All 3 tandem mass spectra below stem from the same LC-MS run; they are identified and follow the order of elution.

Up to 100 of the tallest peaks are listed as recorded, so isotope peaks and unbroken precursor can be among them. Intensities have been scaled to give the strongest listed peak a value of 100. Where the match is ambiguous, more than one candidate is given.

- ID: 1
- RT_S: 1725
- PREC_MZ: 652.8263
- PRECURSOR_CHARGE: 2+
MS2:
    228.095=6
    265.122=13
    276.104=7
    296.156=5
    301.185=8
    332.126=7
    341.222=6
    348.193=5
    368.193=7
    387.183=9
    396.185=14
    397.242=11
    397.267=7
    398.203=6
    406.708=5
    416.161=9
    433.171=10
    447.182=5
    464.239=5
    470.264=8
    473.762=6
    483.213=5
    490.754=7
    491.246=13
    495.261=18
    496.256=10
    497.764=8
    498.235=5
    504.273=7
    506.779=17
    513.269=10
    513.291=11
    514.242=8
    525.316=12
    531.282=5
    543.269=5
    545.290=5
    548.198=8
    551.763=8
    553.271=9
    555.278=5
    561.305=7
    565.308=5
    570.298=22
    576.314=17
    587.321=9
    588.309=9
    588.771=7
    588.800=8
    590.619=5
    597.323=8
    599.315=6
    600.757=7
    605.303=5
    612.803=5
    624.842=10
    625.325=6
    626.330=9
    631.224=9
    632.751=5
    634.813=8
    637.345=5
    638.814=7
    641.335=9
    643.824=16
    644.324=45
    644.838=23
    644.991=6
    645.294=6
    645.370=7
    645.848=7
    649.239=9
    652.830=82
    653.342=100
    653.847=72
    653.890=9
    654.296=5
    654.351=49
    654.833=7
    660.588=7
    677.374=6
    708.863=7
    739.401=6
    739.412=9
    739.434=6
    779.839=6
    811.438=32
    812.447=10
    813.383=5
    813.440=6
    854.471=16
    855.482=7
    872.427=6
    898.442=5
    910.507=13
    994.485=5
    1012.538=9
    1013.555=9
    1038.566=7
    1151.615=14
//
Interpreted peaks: 265.122 a2; 332.126 b3-H2O; 433.171 b4-H2O; 497.764 y9-H2O^2; 506.779 y9^2; 525.316 y4; 548.198 b5-H2O; 588.309 y10^2; 643.824 prec-H2O^2; 644.324 prec-NH3^2; 649.239 b6-H2O; 652.830 prec^2; 739.434 y6; 854.471 y7; 855.482 y7 13C; 1012.538 y9
Peptide call: EYGTDTIQIHK
Est. probability: 0.98
Theoretical neutral mass: 1303.6408 Da
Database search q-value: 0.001

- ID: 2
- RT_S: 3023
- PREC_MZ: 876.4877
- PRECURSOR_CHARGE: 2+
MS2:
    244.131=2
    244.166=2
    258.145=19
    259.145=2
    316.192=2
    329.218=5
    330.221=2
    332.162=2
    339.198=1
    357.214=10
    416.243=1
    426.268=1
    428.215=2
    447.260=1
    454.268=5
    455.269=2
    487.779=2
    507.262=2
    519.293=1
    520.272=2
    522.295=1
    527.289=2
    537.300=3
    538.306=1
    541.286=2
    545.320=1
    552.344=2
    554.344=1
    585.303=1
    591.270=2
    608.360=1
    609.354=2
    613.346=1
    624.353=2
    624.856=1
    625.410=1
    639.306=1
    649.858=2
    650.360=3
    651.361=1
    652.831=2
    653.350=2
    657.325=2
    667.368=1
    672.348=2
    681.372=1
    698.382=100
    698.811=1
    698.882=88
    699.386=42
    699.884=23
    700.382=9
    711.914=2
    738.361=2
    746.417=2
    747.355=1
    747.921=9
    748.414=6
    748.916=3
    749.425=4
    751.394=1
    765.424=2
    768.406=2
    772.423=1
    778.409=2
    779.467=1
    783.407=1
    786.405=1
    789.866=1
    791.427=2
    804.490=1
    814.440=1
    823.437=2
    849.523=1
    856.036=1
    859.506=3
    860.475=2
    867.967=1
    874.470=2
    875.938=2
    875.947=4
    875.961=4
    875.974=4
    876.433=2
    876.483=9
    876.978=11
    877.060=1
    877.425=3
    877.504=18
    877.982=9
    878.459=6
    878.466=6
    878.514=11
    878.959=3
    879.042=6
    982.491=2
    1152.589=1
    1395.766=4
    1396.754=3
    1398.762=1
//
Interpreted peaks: 244.166 y2; 258.145 b3; 259.145 b3 13C; 329.218 a4; 330.221 a4 13C; 339.198 b4-H2O; 357.214 b4; 454.268 b5; 455.269 b5 13C; 545.320 y5; 639.306 int PPTDID; 649.858 y12^2; 650.360 y12^2 13C; 698.382 y13^2; 698.882 y13^2 13C; 699.386 y13^2 13C2; 699.884 y13^2 13C3; 747.921 y14^2; 867.967 prec-NH3^2; 876.483 prec^2; 876.978 prec^2 13C; 1395.766 y13
Peptide call: TGVVPPTDIDVIMVAPK
Est. probability: 0.90
Theoretical neutral mass: 1750.9539 Da
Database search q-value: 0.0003

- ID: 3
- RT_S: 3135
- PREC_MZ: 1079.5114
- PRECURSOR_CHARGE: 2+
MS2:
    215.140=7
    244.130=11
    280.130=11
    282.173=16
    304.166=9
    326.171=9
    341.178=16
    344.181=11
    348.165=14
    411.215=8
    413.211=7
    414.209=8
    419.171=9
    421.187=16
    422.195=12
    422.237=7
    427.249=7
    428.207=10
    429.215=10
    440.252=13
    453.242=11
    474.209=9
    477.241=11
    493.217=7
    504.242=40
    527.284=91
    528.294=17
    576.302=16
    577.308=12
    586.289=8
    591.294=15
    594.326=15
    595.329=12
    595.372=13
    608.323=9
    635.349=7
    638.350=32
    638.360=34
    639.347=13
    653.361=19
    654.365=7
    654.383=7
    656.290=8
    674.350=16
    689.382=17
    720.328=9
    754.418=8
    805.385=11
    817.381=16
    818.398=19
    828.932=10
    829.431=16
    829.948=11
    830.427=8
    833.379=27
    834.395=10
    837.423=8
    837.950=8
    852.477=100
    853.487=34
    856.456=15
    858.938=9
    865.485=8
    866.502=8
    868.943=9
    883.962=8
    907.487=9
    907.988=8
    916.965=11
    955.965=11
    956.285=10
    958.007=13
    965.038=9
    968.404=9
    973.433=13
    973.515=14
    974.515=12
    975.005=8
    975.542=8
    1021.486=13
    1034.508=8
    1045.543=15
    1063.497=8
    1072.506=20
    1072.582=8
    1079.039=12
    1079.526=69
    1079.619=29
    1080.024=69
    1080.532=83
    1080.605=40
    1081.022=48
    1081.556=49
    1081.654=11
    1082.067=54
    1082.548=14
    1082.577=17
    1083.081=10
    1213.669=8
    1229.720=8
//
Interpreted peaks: 421.187 y3; 576.302 b5; 577.308 b5 13C; 591.294 y5; 689.382 b6; 720.328 y6; 817.381 y7; 973.433 y16^2
Peptide call: LVFSEIYM[Oxidation]NDLPEAVMDR
Est. probability: 0.90
Theoretical neutral mass: 2157.0122 Da
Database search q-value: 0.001

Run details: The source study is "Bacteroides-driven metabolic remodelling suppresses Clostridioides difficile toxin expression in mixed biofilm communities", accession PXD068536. Sampled organism(s): Phocaeicola dorei CL02T00C15. The study asks how Bacteroides species change Clostridioides difficile toxin expression in mixed biofilms. Proteomics compares Phocaeicola (Bacteroides) dorei biofilms grown alone with biofilms co-cultured with C. difficile, three biological replicates each. Biofilms in SAB+ medium under anaerobic conditions; tryptic digestion; label-free nanoLC (C18 PepSep) coupled to timsTOF Pro in DDA-PASEF mode. Experimental condition: strain: CL02T00C15; medium: SAB+ broth. Cleavage enzyme: trypsin. Spectra from timsTOF Pro.